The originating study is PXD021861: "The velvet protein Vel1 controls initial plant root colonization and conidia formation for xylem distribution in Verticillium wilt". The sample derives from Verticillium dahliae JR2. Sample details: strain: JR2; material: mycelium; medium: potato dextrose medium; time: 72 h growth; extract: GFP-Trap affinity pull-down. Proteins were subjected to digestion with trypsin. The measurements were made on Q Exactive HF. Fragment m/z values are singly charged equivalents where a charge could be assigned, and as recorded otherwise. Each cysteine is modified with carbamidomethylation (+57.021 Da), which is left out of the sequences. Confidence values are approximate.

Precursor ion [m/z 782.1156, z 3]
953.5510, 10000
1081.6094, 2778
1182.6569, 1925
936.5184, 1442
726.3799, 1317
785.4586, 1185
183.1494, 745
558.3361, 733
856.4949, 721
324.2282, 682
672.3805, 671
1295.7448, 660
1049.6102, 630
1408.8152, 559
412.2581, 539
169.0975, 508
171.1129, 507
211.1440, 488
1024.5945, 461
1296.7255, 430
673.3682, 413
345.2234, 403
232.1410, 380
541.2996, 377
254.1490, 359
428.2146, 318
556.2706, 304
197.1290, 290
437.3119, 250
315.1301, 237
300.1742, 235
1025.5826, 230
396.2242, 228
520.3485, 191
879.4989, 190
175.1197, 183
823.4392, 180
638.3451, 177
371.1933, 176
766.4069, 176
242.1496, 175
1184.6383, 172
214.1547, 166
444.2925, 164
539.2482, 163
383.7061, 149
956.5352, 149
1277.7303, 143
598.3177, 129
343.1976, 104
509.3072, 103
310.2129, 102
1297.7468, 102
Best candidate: AVQIEGQPIILTGAPALNNVLGR - 99%
Elemental formula: C104H178N30O31
Calculated mass: 2343.3274 Da
Backbone bonds with an ion: 20 of 22
Residues the ladder does not order: A1-V2, Q3-I4
Fragment ions: [(175.1197, "y1 +R"), (232.1410, "y2 +G"), (345.2234, "y3 +L"), (444.2925, "y4 +V"), (558.3361, "y5 +N"), (672.3805, "y6 +N"), (785.4586, "y7 +L"), (856.4949, "y8 +A"), (953.5510, "y9 +P"), (1024.5945, "y10 +A"), (1081.6094, "y11 +G"), (1182.6569, "y12 +T"), (1295.7448, "y13 +L"), (1408.8152, "y14 +I"), (171.1129, "b2 +AV"), (412.2581, "b4 +QI"), (541.2996, "b5 +E"), (598.3177, "b6 +G"), (726.3799, "b7 +Q"), (823.4392, "b8 +P"), (936.5184, "b9 +I"), (1049.6102, "b10 +I"), (1277.7303, "y13-H2O"), (169.0975, "internal AP"), (183.1494, "internal PI-CO"), (211.1440, "internal PI"), (214.1547, "internal QI-CO"), (242.1496, "internal QI"), (315.1301, "internal EGQ"), (324.2282, "internal PII"), (343.1976, "internal LTGA"), (371.1933, "internal QIE"), (396.2242, "internal GQPI"), (428.2146, "internal QIEG"), (437.3119, "internal PIIL")]